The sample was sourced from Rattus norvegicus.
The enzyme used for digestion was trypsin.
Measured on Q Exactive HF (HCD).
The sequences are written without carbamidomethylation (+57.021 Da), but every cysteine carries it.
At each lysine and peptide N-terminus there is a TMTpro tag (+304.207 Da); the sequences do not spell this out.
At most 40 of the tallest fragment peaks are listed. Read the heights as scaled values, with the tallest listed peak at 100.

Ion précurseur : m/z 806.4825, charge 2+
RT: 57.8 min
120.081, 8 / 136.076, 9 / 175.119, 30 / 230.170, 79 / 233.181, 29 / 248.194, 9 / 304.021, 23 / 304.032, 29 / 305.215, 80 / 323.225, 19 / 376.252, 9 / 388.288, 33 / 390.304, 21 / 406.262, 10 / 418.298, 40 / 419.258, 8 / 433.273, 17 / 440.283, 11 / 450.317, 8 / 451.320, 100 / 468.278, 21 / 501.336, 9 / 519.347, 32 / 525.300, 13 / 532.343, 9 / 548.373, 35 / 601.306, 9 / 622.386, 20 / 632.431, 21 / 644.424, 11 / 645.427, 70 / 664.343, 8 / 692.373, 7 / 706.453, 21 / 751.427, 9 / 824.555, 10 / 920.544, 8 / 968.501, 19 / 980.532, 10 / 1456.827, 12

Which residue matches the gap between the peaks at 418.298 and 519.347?
Here the gap is 101.049, a match for threonine (T) with its residue mass of 101.048.

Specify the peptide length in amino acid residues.
9 amino acid residues.

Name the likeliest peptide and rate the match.
LTITQEGNK, probability 0.99

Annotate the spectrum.
305.22 (intact tag); 390.30 (a1); 418.30 (b1); 451.32 (y1); 501.34 (b2-H2O); 519.35 (b2); 622.39 (y3); 632.43 (b3); 751.43 (y4); 980.53 (y6)

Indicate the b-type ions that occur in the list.
b1, b2 and b3.

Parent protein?
Fatty acid-binding protein, intestinal (Fabp2, P02693), residues 39 to 47.

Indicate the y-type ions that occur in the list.
y1, y3, y4 and y6.

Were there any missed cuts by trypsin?
Missed cleavages: none.